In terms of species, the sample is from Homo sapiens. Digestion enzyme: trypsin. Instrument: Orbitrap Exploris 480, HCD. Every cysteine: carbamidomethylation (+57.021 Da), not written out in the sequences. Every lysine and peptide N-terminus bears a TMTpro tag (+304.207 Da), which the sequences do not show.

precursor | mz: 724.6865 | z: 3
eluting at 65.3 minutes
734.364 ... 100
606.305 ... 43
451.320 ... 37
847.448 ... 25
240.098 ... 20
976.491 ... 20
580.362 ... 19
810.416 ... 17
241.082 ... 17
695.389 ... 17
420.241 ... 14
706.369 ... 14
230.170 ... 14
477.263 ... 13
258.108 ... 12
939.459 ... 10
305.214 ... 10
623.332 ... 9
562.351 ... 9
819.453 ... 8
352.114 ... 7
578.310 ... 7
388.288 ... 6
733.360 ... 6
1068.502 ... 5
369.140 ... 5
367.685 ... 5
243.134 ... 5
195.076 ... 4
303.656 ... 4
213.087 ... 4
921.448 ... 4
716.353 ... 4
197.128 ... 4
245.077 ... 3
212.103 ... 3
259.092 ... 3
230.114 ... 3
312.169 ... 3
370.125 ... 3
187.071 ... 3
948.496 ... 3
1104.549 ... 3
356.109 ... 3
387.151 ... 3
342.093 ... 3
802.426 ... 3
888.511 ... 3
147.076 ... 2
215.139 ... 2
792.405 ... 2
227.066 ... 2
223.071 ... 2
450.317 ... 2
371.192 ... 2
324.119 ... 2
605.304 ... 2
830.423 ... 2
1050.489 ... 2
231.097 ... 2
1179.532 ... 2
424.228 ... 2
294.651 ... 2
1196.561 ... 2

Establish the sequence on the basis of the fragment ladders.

The neutral mass is 2171.038 Da for the 3+ precursor at m/z 724.6865.

y ladder as read from the C-terminus, with water plus a proton (19.018) as the base:
y1 451.320: +432.302 = K(+304.21)
y2 580.362: +129.042 = E
y3 695.389: +115.027 = D
y4 810.416: +115.027 = D
y5 939.459: +129.043 = E
y6 1068.502: +129.043 = E
y7 1196.561: +128.059 = Q
Delta (MH+ - last y): 975.48 = residues not identified by this step

b series, N-terminal end first, starting from the mass of a proton (1.007):
b1 420.241: +419.234 = D with the terminal +304.21
b2 477.263: +57.022 = G
b3 606.305: +129.042 = E
b4 734.364: +128.059 = Q
b5 847.448: +113.084 = L/I
b6 976.491: +129.043 = E
b7 1104.549: +128.058 = Q

The sequence assigned to this spectrum is DGEQIEQEEDDEK, and its computed mass is 2171.036 Da. Caveat: nothing in these steps tells L from I.

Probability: 99%
What each peak is: 734.36 is b4, 606.31 is b3, 451.32 is y1, 847.45 is b5, 240.10 is internal EQ-H2O, 976.49 is b6, 580.36 is y2, 810.42 is y4, 241.08 is internal EE-H2O, 695.39 is y3, 420.24 is b1, 706.37 is a4, 477.26 is b2, 258.11 is internal EQ, 939.46 is y5, 305.21 is intact tag, 562.35 is y2-H2O, 819.45 is a5, 578.31 is a3, 1068.50 is y6, 369.14 is internal EQE-H2O, 243.13 is internal IE, 921.45 is y5-H2O, 716.35 is b4-H2O, 245.08 is internal ED, 259.09 is internal EE, 230.11 is internal EQ-CO, 187.07 is internal GE, 948.50 is a6, 1104.55 is b7, 387.15 is internal EQE, 215.14 is internal IE-CO, 792.41 is y4-H2O, 227.07 is internal ED-H2O, 371.19 is internal EQI, 830.42 is b5-NH3, 1050.49 is y6-H2O, 231.10 is internal EE-CO, 1179.53 is y7-NH3, 1196.56 is y7